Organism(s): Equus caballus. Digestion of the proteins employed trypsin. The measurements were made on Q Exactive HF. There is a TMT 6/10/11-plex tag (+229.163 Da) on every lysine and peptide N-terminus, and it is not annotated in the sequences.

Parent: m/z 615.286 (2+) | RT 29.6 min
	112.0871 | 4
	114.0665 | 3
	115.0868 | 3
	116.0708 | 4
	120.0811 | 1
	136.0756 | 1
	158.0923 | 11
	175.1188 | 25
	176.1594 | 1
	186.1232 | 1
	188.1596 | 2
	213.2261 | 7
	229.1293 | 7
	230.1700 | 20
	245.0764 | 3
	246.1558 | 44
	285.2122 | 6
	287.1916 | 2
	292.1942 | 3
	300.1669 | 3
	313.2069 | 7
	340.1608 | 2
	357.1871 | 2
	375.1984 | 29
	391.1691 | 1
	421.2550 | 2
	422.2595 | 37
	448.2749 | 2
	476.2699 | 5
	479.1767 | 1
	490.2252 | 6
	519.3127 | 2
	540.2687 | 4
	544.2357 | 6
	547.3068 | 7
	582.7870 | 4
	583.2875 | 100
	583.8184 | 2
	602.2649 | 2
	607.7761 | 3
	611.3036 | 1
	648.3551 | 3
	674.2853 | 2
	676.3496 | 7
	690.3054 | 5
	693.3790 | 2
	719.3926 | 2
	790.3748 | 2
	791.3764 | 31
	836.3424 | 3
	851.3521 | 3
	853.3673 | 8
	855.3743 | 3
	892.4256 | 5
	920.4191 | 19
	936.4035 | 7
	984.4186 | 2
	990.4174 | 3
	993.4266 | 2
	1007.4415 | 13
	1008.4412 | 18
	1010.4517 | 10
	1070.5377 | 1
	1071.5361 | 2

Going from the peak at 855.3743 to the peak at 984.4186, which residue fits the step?
gap=129.0443; residue=glutamate (E); residue mass=129.0426

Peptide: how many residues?
Residue count: 8.

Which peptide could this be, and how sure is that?
M[Oxidation]YAEDEAR
Probability: 0.99

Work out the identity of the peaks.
{"175.1188": "y1", "246.1558": "y2", "375.1984": "y3", "490.2252": "y4", "690.3054": "y6", "853.3673": "y7", "540.2687": "b2", "611.3036": "b3", "855.3743": "b5", "984.4186": "b6", "158.0923": "y1-NH3", "229.1293": "y2-NH3", "357.1871": "y3-H2O", "836.3424": "y7-NH3", "476.2699": "b2-CH4SO", "547.3068": "b3-CH4SO", "676.3496": "b4-CH4SO", "791.3764": "b5-CH4SO", "920.4191": "b6-CH4SO", "583.2875": "parent-CH4SO 2+", "479.1767": "YAED internal", "112.0871": "immonium R-NH3", "136.0756": "immonium Y", "230.1700": "cleaved tag"}